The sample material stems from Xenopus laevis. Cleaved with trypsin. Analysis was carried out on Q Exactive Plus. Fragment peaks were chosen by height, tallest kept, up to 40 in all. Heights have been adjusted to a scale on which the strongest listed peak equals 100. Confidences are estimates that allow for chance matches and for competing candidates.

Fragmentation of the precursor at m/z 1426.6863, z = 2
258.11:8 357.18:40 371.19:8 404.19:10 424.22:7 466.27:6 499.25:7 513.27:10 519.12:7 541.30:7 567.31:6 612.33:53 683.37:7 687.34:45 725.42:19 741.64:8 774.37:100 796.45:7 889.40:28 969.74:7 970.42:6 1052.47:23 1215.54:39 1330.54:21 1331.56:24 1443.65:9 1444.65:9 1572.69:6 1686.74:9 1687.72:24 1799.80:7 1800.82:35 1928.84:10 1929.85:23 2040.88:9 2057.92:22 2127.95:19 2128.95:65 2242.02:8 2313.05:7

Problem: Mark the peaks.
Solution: y3 (404.19), y6 (687.34), y7 (774.37), y8 (889.40), y9 (1052.47), y10 (1215.54), y11 (1330.54), y12 (1443.65), y13 (1572.69), y14 (1686.74), y15 (1799.80), y16 (1928.84), y18 (2127.95), b3 (357.18), b5 (541.30), b6 (612.33), b7 (725.42), b8 (796.45), int EQ (258.11), int EQI (371.19), y11 M+1 (1331.56), y12 M+1 (1444.65), y16 M+1 (1929.85)

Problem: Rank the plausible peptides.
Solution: VEQIAAIAQELNELDYYDSPSVNDR
Confidence in the match: 0.99

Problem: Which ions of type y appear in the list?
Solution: y3, y6, y7, y8, y9, y10, y11, y12, y13, y14, y15, y16 and y18.